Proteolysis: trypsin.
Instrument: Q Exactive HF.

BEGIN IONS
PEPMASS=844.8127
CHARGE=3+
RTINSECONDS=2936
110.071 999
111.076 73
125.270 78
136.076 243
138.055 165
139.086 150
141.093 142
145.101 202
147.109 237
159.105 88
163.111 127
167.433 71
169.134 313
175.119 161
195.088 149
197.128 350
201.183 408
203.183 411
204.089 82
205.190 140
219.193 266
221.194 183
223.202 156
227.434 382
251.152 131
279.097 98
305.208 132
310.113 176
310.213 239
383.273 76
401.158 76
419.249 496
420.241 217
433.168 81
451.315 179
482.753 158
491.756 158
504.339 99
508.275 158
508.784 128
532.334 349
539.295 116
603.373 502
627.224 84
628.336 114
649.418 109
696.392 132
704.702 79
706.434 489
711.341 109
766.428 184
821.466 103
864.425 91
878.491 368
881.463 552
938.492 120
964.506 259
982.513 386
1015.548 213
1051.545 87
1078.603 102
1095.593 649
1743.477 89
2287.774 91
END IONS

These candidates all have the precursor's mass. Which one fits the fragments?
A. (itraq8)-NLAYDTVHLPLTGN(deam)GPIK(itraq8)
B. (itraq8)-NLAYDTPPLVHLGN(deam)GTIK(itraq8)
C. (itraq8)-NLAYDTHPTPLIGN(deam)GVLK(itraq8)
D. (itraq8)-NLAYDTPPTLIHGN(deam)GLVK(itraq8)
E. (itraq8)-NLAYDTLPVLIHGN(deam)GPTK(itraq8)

Candidate E.

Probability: 99%
Peak annotations: 451.315 y1 +K(itraq8) | 649.418 y3 +PT | 706.434 y4 +G | 821.466 y5 +N(deam) | 878.491 y6 +G | 1015.548 y7 +H | 508.275 y7++ | 419.249 b1 +(itraq8)-N | 532.334 b2 +L | 603.373 b3 +A | 766.428 b4 +Y | 881.463 b5 +D | 982.513 b6 +T | 1095.593 b7 +L | 864.425 b5-NH3 | 964.506 b6-H2O | 504.339 a2 | 169.134 internal PV-CO | 195.088 internal HG | 197.128 internal PV | 279.097 internal YD | 310.113 internal HGN(deam) | 310.213 internal LPV | 110.071 imm. H | 136.076 imm. Y | 111.076 imm. H isotope